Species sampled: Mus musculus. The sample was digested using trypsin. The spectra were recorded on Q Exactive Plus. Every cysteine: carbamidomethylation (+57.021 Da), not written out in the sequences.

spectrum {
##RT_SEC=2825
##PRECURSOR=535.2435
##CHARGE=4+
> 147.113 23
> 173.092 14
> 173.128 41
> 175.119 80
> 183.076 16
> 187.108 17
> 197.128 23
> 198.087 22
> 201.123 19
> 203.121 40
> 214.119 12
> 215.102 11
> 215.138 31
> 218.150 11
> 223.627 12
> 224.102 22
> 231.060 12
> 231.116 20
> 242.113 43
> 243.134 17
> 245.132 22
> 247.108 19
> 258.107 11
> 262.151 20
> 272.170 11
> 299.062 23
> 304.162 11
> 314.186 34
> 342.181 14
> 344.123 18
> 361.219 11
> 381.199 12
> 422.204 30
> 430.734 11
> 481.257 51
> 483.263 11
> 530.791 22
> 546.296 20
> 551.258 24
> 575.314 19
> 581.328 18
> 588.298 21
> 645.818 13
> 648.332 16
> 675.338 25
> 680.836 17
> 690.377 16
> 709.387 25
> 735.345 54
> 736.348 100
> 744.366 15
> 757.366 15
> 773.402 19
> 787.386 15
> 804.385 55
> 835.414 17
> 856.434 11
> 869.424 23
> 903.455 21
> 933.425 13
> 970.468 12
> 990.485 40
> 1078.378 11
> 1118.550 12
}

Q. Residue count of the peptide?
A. It has 19 residues.

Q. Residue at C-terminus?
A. Arginine (R)

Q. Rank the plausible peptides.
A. TAKDSDDDDDVTVTVDRDR, probability 0.99

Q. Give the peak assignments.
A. y1+ +R at 175.12, y3++ +RD at 223.63, y6++ +TVD at 381.20, y7++ +V at 430.73, y8++ +T at 481.26, y9++ +V at 530.79, y10++ +D at 588.30, y11++ +D at 645.82, b2+ +TA at 173.09, b10+ at 1078.38, y6-NH3+ at 744.37

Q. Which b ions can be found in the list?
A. b2 and b10.

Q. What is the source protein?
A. Syntaxin-1A (Stx1a, O35526), residues 10 to 28.

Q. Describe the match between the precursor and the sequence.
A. Calculated m/z: 535.2425; error: +2.0 ppm.

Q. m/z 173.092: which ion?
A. What appears at m/z 173.092 is b2+, namely the first 2 residues (TA), charge 1+.